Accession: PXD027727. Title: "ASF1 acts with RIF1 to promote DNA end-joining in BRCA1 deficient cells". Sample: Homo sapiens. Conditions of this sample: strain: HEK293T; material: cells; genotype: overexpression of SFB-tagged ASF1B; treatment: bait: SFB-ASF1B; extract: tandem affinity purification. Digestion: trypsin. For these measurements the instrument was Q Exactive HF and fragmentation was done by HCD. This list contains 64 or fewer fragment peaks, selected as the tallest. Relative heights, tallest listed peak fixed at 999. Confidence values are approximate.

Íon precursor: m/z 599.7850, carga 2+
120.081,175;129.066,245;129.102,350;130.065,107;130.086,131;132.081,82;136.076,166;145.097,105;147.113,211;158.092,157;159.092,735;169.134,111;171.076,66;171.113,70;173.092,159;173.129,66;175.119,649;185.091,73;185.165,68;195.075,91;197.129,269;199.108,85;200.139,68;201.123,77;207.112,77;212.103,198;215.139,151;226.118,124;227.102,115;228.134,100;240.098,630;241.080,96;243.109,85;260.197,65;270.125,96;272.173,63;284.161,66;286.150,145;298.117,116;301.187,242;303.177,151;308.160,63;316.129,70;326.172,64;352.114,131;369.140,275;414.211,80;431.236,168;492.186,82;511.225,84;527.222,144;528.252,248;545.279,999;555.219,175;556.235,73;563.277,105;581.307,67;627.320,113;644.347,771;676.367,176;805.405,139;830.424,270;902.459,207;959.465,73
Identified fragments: {"y1+ +R": 175.12, "y2+ +Q": 303.18, "y3+ +Q": 431.24, "y4+ +N": 545.28, "y5+ +V": 644.35, "y6+ +W": 830.42, "y7+ +E": 959.47, "b2+ +(pyro)-QQ": 240.10, "b3+ +E": 369.14, "b4+ +W": 555.22, "y1-NH3+": 158.09, "y2-NH3+": 286.15, "y3-NH3+": 414.21, "y4-NH3+": 528.25, "y5-NH3+": 627.32, "b3-NH3+": 352.11, "a2+": 212.10, "a4+": 527.22, "NQ internal": 243.11, "EW-H2O internal": 298.12, "EW internal": 316.13, "Imm-W": 159.09}
Putative peptide: (pyro)-QQEWVNQQR
P(correct): 0.99
Formula: C51H75N17O17
Backbone bonds with an ion: 7 of 8
Source protein: Serine/threonine-protein kinase tousled-like 1 (TLK1, Q9UKI8)
Position in protein: 328-336
Protein's organism: Homo sapiens